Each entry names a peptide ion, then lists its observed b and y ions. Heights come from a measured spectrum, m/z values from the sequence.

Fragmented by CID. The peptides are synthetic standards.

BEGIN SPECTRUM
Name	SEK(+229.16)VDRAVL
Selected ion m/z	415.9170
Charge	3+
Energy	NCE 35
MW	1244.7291
#Peak m/z,int,annotation
132.102,6,y1
217.082,10,b2
229.658,6,y4^2
231.170,2,y2
287.674,16,b3^2
336.706,10,y6^2
394.721,6,b5^2
458.309,3,y4
472.772,3,b6^2
508.290,17,b7^2
515.335,49,y7^2
557.825,100,b8^2
573.336,19,y5
574.340,16,b3
672.404,8,y6
673.408,3,b4
END SPECTRUM

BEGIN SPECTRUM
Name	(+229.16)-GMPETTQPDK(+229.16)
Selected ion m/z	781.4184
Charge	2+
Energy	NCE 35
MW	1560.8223
#Peak m/z,int,annotation
287.192,17,b1
376.276,87,y1
418.232,45,b2
459.758,2,y6^2
491.303,3,y2
515.285,1,b3
572.806,4,y8^2
588.355,69,y3
638.326,2,y9^2
644.328,24,b4
716.414,7,y4
745.375,11,b5
817.462,10,y5
846.423,15,b6
918.509,23,y6
974.481,51,b7
1047.552,3,y7
1144.605,89,y8
1186.561,100,b9
1275.645,3,y9
END SPECTRUM

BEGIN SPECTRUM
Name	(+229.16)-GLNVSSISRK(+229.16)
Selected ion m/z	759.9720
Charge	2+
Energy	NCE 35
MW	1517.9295
#Peak m/z,int,annotation
287.192,11,b1
376.276,100,y1
400.276,21,b2
410.266,2,y5^2
453.782,3,y6^2
503.316,10,y7^2
514.319,48,b3
532.377,10,y2
560.338,8,y8^2
572.338,29,b9^2
613.387,48,b4
616.880,6,y9^2
619.409,16,y3
700.419,32,b5
732.493,51,y4
787.451,13,b6
819.525,21,y5
900.535,21,b7
906.557,60,y6
987.567,11,b8
1005.625,29,y7
1119.668,36,y8
1143.668,59,b9
1232.752,10,y9
END SPECTRUM

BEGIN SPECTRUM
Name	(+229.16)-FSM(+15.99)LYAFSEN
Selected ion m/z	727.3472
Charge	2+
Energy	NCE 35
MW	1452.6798
#Peak m/z,int,annotation
262.103,6,y2
349.135,36,y3
377.239,2,b1
464.271,2,b2
496.204,35,y4
567.241,30,y5
611.306,13,b3
843.388,4,y7
887.453,57,b5
958.491,88,b6
990.424,1,y8
1077.456,1,y9
1105.559,100,b7
1192.591,18,b8
1321.634,6,b9
END SPECTRUM

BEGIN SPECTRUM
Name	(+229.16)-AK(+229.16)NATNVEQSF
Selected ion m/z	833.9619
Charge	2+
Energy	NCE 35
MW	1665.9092
#Peak m/z,int,annotation
381.177,1,y3
472.800,3,b5^2
529.822,17,b6^2
579.356,15,b7^2
643.877,35,b8^2
658.465,4,b2
707.906,100,b9^2
751.422,28,b10^2
772.508,4,b3
843.545,3,b4
944.593,5,b5
1058.636,7,b6
1157.704,11,b7
1286.747,11,b8
1366.716,1,y10
END SPECTRUM

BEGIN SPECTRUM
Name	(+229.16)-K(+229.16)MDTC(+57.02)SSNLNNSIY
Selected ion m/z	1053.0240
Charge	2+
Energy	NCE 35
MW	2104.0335
#Peak m/z,int,annotation
587.428,9,b1
634.823,1,b7^2
691.844,16,b8^2
718.469,3,b2
748.386,25,b9^2
805.408,41,b10^2
833.496,47,b3
862.429,54,b11^2
905.945,100,b12^2
924.442,2,y8
934.543,5,b4
962.487,73,b13^2
1011.474,6,y9
1094.574,3,b5
1171.505,2,y10
1181.606,4,b6
1268.638,5,b7
1272.552,4,y11
1382.681,8,b8
1495.765,9,b9
1609.808,6,b10
1723.851,2,b11
END SPECTRUM

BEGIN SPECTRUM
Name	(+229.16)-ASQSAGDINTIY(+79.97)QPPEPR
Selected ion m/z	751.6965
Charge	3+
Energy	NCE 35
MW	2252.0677
#Peak m/z,int,annotation
249.637,1,y4^2
272.172,9,y2
298.164,4,y5^2
301.207,3,b1
362.193,2,y6^2
388.239,1,b2
401.214,2,y3
483.708,2,y7^2
498.267,5,y4
516.298,6,b3
540.250,10,y8^2
590.774,10,y9^2
595.320,100,y5
603.330,9,b4
647.795,19,y10^2
674.367,14,b5
704.337,13,y11^2
723.378,27,y6
731.389,70,b6
761.851,3,y12^2
790.361,6,y13^2
846.415,24,b7
869.396,4,y15^2
933.425,2,y16^2
959.500,39,b8
966.408,54,y7
976.941,3,y17^2
1073.542,18,b9
1079.492,9,y8
1174.590,8,b10
1180.540,3,y9
1287.674,6,b11
1294.583,3,y10
1530.704,1,b12
1658.762,3,b13
END SPECTRUM

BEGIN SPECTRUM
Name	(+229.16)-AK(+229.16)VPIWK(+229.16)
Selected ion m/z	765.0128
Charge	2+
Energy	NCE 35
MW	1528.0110
#Peak m/z,int,annotation
301.207,4,b1
376.276,25,y1
484.339,7,b5^2
562.355,53,y2
577.379,4,b6^2
614.913,17,y6^2
658.465,100,b2
675.439,6,y3
757.534,41,b3
772.492,72,y4
854.586,3,b4
871.560,29,y5
967.670,28,b5
1153.750,15,b6
1228.818,8,y6
END SPECTRUM